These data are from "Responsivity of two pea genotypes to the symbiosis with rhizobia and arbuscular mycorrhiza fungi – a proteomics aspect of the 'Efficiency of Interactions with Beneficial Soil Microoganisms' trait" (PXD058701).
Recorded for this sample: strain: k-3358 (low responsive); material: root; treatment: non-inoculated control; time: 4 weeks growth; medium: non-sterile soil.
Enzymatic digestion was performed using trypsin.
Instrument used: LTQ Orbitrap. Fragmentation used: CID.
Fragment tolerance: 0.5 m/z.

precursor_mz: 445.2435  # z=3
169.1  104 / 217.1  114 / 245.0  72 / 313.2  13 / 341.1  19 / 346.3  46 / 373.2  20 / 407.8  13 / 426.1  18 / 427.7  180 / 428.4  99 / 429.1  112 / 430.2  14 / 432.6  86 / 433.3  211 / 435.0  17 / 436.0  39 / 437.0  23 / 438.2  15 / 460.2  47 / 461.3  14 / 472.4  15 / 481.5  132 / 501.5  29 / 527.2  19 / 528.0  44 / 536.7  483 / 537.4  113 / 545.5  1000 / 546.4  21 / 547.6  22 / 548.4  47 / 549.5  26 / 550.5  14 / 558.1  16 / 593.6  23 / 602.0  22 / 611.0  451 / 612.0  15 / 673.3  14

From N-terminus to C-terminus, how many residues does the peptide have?
Residues: 12.

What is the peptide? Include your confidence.
1. IMQAQTLSDAKK (prob. 99%)

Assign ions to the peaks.
y10^2 at 545.5 | y10-H2O^2 or y10-NH3^2 at 536.7 | y11^2 at 611.0 | y9^2 at 481.5 | a2 at 217.1 | b8-H2O^2 at 428.4 | b2 at 245.0 | y5 at 548.4 | y3 at 346.3 | y11-H2O^2 at 602.0